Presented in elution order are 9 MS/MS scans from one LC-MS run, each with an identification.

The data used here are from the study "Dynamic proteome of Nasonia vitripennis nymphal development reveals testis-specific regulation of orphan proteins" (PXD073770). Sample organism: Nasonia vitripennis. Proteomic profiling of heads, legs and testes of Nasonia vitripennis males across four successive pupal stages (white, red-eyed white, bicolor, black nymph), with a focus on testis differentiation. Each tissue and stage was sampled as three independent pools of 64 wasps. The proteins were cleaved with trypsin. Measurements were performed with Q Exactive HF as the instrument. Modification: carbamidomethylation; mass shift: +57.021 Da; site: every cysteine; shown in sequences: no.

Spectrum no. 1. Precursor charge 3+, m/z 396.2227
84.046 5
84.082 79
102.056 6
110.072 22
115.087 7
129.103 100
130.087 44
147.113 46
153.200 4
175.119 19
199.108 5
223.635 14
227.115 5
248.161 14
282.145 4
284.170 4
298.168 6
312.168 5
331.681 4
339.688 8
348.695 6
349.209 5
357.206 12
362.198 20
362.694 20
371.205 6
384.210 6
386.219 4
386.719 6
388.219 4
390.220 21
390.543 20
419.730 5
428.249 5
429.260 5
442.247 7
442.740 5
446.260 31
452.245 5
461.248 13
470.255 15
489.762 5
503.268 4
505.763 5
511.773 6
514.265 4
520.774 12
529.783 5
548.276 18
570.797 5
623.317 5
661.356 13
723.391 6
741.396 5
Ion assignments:
mz,ion
147.113,y1
248.161,y2
349.209,y3
446.260,y4
223.635,y4++
661.356,y6
429.260,b4
741.396,b7
371.205,b7++
419.730,b8++
470.255,b9++
520.774,b10++
129.103,y1-H2O
130.087,y1-NH3
428.249,y4-H2O
227.115,b2-NH3
312.168,b6-NH3++
723.391,b7-H2O
362.198,b7-H2O++
362.694,b7-NH3++
461.248,b9-H2O++
511.773,b10-H2O++
390.220,prec-H2O+++
390.543,prec-NH3+++
199.108,int(TP)
84.082,Imm-K-NH3
Leading candidate: SRKGPNTPTTK
Confidence in the match: 0.99
Modifications: none
Elemental formula: C49H87N17O17
Explained intensity: 73%
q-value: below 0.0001
Measured neutral mass: 1185.646 Da

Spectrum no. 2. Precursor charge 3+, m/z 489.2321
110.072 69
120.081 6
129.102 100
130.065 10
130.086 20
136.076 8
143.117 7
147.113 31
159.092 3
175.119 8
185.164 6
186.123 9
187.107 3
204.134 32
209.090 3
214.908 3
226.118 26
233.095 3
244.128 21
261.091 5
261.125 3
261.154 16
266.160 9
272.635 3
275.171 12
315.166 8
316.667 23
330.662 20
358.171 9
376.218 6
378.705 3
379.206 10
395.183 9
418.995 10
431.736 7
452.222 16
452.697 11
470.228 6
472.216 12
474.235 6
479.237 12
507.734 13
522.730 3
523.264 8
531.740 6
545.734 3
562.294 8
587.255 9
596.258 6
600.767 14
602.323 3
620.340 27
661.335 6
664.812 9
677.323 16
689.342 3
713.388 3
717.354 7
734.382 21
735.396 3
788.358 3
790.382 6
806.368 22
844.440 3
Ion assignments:
mz,ion
147.113,y1
204.134,y2
275.171,y3
376.218,y4
562.294,y5
677.323,y6
806.368,y7
472.216,y8++
507.734,y9++
600.767,y11++
664.812,y12++
266.160,b2
452.222,b4
523.264,b5
330.662,b6++
395.183,b7++
452.697,b8++
545.734,b9++
596.258,b10++
129.102,y1-H2O
130.086,y1-NH3
186.123,y2-H2O
187.107,y2-NH3
788.358,y7-H2O
587.255,b10-H2O++
315.166,int(KAD)
110.072,Imm-H
159.092,Imm-W
Leading candidate: HKADAHEDWTAGK
Confidence in the match: 0.99
Modifications: none
Elemental formula: C63H92N20O21
Explained intensity: 61%
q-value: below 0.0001
Measured neutral mass: 1464.674 Da

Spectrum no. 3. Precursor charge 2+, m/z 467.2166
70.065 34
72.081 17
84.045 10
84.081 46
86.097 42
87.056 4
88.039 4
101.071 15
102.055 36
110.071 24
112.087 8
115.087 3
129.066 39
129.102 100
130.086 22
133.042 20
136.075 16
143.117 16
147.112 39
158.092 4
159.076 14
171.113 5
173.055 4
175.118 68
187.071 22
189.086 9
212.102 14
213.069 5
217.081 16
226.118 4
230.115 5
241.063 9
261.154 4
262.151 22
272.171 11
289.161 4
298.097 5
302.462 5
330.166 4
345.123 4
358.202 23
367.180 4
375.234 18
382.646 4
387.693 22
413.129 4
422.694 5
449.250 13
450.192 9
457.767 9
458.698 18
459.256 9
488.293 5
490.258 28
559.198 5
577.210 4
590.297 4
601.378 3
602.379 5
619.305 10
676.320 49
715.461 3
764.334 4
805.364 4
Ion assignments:
mz,ion
175.118,y1
262.151,y2
375.234,y3
490.258,y4
619.305,y5
676.320,y6
805.364,y7
129.066,b2
559.198,b6
158.092,y1-NH3
358.202,y3-NH3
422.694,y8-H2O++
101.071,a2
230.115,a3
458.698,prec-NH3++
84.045,Imm-E-H2O
86.097,Imm-L/I
88.039,Imm-D
102.055,Imm-E
112.087,Imm-R-NH3
Leading candidate: AGEGEDLSR
Confidence in the match: 0.99
Modifications: none
Elemental formula: C36H60N12O17
Explained intensity: 41%
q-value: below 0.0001
Measured neutral mass: 932.419 Da
Likely also present: CPSMTPNK/2 at m/z 467.71, with y1 147.112, y2 261.154, b3 345.123, y4 459.256, b5 577.210, y5 590.297

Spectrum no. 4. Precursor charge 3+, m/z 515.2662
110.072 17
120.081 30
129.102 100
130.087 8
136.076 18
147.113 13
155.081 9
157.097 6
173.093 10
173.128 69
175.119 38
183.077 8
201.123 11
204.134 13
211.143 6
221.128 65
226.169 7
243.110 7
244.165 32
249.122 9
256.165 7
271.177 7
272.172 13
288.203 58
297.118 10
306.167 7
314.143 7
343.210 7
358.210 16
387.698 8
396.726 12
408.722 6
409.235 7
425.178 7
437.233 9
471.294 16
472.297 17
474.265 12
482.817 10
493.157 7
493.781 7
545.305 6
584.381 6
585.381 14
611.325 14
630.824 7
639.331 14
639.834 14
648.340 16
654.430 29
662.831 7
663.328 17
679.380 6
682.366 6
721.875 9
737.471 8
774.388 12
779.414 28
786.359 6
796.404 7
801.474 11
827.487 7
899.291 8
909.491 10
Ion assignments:
mz,ion
147.113,y1
204.134,y2
682.366,y6
796.404,y7
909.491,y8
648.340,y11++
721.875,y12++
249.122,b2
129.102,y1-H2O
130.087,y1-NH3
639.331,y11-H2O++
221.128,a2
110.072,Imm-H
120.081,Imm-F
639.834,y11-H2O++ 13C
Leading candidate: TFEEKLNNNHLGK
Confidence in the match: 0.99
Modifications: none
Elemental formula: C67H106N20O22
Explained intensity: 34%
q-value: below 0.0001
Measured neutral mass: 1542.777 Da

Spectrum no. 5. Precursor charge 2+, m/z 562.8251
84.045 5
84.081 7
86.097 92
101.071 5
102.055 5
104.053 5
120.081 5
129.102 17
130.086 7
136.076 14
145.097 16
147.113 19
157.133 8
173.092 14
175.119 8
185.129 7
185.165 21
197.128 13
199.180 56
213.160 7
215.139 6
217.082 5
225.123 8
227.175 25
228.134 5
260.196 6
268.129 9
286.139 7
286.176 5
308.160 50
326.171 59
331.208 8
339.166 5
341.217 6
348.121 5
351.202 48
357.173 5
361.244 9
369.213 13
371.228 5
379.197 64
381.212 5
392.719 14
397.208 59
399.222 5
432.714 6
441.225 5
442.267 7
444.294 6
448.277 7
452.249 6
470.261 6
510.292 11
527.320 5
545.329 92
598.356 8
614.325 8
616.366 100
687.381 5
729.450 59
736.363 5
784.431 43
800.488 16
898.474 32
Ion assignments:
mz,ion
175.119,y1
331.208,y3
444.294,y4
687.381,y6
784.431,y7
392.719,y7++
898.474,y8
227.175,b2
341.217,b3
441.225,y8-NH3++
199.180,a2
399.222,int(EIGV)
84.045,Imm-E-H2O
86.097,Imm-L/I
102.055,Imm-E
Leading candidate: LINPNEIGVR
Confidence in the match: 0.99
Modifications: none
Elemental formula: C49H85N15O15
Explained intensity: 26%
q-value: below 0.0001
Measured neutral mass: 1123.636 Da

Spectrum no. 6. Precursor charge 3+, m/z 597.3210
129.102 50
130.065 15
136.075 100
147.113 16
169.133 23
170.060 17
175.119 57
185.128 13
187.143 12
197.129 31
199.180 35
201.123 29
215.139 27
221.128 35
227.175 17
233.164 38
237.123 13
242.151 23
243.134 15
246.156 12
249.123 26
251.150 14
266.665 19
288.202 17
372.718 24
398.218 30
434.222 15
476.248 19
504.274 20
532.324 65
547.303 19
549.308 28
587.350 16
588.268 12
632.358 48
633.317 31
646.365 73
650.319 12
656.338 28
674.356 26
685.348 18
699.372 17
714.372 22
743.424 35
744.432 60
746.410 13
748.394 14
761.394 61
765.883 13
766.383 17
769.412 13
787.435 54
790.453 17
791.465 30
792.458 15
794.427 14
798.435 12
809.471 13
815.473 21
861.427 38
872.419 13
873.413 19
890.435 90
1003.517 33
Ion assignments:
mz,ion
175.119,y1
288.202,y2
532.324,y4
266.665,y4++
646.365,y5
761.394,y6
890.435,y7
1003.517,y8
476.248,b4
674.356,b6
787.435,b7
872.419,y7-H2O
873.413,y7-NH3
656.338,b6-H2O
Leading candidate: AEKFPTIIEDNPFIR
Confidence in the match: 0.99
Modifications: none
Elemental formula: C83H128N20O24
Explained intensity: 32%
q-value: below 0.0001
Measured neutral mass: 1788.941 Da
Likely also present: GKEGLEAIQDLEESLR/3 at m/z 596.31, with y4 504.274, y5 633.317, b7 685.348, b8 798.435, y7 861.427

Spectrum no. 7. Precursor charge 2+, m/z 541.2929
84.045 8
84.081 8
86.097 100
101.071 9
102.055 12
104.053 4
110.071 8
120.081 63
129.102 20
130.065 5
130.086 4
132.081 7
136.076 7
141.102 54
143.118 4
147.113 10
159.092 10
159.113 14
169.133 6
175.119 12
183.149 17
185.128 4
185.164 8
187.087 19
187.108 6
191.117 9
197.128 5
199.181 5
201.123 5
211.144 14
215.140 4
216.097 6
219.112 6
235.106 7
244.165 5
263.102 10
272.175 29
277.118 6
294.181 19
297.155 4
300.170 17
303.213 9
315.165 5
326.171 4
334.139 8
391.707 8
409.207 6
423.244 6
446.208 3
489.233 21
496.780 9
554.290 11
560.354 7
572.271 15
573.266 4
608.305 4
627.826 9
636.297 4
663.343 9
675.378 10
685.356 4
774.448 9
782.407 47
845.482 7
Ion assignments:
mz,ion
147.113,y1
294.181,y2
409.207,y3
572.271,y4
685.356,y5
782.407,y6
391.707,y6++
300.170,b2
129.102,y1-H2O
130.086,y1-NH3
272.175,a2
183.149,int(PI-CO)
211.144,int(PI)
235.106,int(DF-CO)
263.102,int(DF)
489.233,int(PIYD)
636.297,int(PIYDF)
84.081,Imm-K-NH3
86.097,Imm-L/I
120.081,Imm-F
136.076,Imm-Y
159.092,Imm-W
Leading candidate: LWPIYDFK
Confidence in the match: 0.90
Modifications: none
Elemental formula: C56H76N10O12
Explained intensity: 56%
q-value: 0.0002
Measured neutral mass: 1080.571 Da

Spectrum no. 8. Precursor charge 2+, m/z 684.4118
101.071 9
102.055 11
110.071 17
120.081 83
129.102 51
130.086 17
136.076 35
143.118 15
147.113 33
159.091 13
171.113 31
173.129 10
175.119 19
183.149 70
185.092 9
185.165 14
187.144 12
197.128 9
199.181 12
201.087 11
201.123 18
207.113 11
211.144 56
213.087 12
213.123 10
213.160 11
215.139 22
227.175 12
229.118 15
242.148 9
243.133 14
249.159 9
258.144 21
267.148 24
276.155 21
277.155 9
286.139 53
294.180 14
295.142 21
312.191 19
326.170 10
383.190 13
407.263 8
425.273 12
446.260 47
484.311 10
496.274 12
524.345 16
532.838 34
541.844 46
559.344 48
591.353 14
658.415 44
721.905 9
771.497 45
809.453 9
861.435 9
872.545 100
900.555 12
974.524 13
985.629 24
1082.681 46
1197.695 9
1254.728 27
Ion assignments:
mz,ion
147.113,y1
276.155,y2
446.260,y4
559.344,y5
658.415,y6
771.497,y7
872.545,y8
985.629,y9
1082.681,y10
541.844,y10++
1254.728,y12
171.113,b2
286.139,b3
383.190,b4
496.274,b5
129.102,y1-H2O
130.086,y1-NH3
484.311,y9-H2O++
532.838,y10-H2O++
143.118,a2
258.144,a3
183.149,int(PL-CO)
185.092,int(DP-CO)
185.165,int(LV-CO)
187.144,int(LT-CO)
197.128,int(LT-H2O)
211.144,int(PL)
213.087,int(DP)
213.160,int(LV)
215.139,int(LT)
243.133,int(IE)
294.180,int(PLT-H2O)
312.191,int(PLT)
326.170,int(DPL)
425.273,int(PLTL)
524.345,int(PLTLV)
102.055,Imm-E
Leading candidate: IGDPLTLVIGIEK
Confidence in the match: 0.99
Modifications: none
Elemental formula: C63H110N14O19
Explained intensity: 71%
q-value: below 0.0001
Measured neutral mass: 1366.809 Da

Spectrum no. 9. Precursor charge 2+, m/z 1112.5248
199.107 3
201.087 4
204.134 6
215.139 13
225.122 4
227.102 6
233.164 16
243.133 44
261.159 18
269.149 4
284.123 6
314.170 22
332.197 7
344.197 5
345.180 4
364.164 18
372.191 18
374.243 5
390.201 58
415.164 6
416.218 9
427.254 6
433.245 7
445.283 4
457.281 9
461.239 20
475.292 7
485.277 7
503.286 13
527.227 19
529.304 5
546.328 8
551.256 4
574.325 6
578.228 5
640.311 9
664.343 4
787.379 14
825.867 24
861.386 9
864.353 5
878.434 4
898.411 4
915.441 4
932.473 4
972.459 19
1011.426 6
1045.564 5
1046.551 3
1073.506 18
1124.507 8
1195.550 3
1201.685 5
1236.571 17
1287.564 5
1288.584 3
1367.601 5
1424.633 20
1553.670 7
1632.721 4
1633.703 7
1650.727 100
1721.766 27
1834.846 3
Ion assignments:
mz,ion
204.134,y2
364.164,y3
527.227,y4
640.311,y5
787.379,y6
915.441,y7
972.459,y8
1073.506,y9
1236.571,y10
1367.601,y11
1424.633,y12
1553.670,y13
1650.727,y14
825.867,y14++
1721.766,y15
861.386,y15++
1834.846,y16
243.133,b2
390.201,b3
503.286,b4
574.325,b5
898.411,y7-NH3
1632.721,y14-H2O
1633.703,y14-NH3
225.122,b2-H2O
372.191,b3-H2O
485.277,b4-H2O
215.139,a2
475.292,a4
546.328,a5
199.107,int(PE-CO)
227.102,int(PE)
233.164,int(LF-CO)
261.159,int(LF)
284.123,int(PEG)
332.197,int(FIA)
374.243,int(LFI)
415.164,int(PEGM)
445.283,int(LFIA)
578.228,int(PEGMY)
Leading candidate: ELFIAPEGMYTGQFLYCGK
Confidence in the match: 0.99
Modifications: only the fixed ones
Elemental formula: C103H150N22O29S2
Explained intensity: 79%
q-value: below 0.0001
Measured neutral mass: 2223.035 Da